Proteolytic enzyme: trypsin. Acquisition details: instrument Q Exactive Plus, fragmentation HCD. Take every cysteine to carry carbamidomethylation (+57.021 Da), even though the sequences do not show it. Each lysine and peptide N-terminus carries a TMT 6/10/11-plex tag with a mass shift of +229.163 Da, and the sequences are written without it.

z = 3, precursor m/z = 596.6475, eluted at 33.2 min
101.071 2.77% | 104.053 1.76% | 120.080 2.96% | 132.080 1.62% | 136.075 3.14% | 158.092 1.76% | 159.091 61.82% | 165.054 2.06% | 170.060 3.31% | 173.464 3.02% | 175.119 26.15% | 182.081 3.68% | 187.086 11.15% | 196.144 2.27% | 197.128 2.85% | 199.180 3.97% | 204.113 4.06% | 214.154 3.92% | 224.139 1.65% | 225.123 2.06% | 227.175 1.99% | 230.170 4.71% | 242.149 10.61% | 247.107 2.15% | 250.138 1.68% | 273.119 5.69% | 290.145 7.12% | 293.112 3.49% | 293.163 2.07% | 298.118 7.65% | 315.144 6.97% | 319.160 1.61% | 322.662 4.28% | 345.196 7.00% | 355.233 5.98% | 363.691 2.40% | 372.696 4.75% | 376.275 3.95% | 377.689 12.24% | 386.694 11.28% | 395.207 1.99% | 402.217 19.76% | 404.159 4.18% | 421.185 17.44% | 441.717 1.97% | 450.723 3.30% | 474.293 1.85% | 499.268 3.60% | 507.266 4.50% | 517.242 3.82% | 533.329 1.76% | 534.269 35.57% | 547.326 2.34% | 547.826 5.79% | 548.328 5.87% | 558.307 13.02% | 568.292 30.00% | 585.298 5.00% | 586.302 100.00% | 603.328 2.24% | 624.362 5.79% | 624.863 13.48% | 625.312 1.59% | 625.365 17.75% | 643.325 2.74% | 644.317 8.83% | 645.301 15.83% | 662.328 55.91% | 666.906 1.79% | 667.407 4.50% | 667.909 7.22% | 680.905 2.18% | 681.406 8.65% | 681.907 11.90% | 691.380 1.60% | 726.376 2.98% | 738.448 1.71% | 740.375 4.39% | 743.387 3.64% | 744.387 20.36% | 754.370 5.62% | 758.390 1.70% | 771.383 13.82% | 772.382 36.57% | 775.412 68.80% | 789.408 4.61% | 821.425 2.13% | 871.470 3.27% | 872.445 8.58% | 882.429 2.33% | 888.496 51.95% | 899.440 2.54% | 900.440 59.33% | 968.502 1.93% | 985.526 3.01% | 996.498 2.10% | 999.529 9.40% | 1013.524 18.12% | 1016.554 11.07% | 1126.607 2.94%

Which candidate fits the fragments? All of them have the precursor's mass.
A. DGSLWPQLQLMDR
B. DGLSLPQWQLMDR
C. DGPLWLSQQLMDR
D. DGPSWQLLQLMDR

DGPSWQLLQLMDR, listed as D. b and y ion matches: 10 for A, 8 for B, 9 for C and 16 for D.

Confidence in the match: 0.99
Peak assignments: Q immonium 101.071, M immonium 104.053, y1-NH3+ 158.092, W immonium 159.091, y1+ 175.119, int LL-CO 199.180, int QL-CO 214.154, int LL 227.175, tag ion 230.170, int QL 242.149, y2-NH3+ 273.119, y2+ 290.145, int WQ 315.144, y5-H2O++ 322.662, b1+ 345.196, int QLL 355.233, b2+ 402.217, y3-NH3+ 404.159, y3+ 421.185, b3+ 499.268, y4-NH3+ 517.242, y4+ 534.269, a4+ 558.307, b4-H2O+ 568.292, b4+ 586.302, y5-H2O+ 644.317, y5-NH3+ 645.301, y5+ 662.328, a5+ 744.387, b5-H2O+ 754.370, y6-NH3+ 758.390, b5+ 772.382, y6+ 775.412, y7-NH3+ 871.470, a6+ 872.445, b6-H2O+ 882.429, y7+ 888.496, b6+ 900.440, a7+ 985.526, b7-NH3+ 996.498, y8-NH3+ 999.529, b7+ 1013.524, y8+ 1016.554, b8+ 1126.607